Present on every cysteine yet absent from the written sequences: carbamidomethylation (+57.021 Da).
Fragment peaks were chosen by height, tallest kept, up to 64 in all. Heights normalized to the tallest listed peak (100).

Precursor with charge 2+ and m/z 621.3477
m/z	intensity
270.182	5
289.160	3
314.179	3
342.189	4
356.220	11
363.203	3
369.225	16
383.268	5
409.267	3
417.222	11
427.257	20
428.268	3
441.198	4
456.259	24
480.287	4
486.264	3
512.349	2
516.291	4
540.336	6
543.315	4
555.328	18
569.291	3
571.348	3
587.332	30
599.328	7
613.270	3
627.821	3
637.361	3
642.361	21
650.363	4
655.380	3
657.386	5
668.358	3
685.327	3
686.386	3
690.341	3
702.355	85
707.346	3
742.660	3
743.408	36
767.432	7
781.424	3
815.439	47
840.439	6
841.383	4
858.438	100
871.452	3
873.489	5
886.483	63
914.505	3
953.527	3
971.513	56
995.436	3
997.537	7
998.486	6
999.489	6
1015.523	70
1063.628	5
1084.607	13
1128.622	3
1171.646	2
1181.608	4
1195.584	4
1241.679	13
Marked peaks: 289.160 = y2, 417.222 = y3, 516.291 = y4, 587.332 = y5, 702.355 = y6, 815.439 = y7, 886.483 = y8, 1015.523 = y9, 356.220 = b3, 427.257 = b4, 540.336 = b5, 953.527 = b9, 685.327 = y6-NH3, 998.486 = y9-NH3, 637.361 = b6-H2O, 512.349 = a5, 999.489 = y9-NH3 iso1
Possible identities:
  ILEAIDAVQNR: 0.99
PTMs: none
Chemical formula: C53H92N16O18
Cleavages seen: 8 of 10
Probably co-isolated: GVILDTSVSPPR/2 at m/z 620.85, with 270.182 = b3, 369.225 = y3, 383.268 = b4, 456.259 = y4, 555.328 = y5, 642.361 = y6, 743.408 = y7, 858.438 = y8, 971.513 = y9, 1084.607 = y10

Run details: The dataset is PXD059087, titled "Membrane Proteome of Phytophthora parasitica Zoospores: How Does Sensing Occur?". The biological material was derived from Phytophthora nicotianae. Sample conditions: material: zoospore flagella membrane fraction; time: zoospore stage; medium: V8 liquid medium, then 2% water agar for 7 days, zoospores released in water; extract: membrane-enriched (Mem-PER), SDS-PAGE gel band in-gel tryptic digest. The enzyme used for digestion was trypsin. Measured on timsTOF Pro.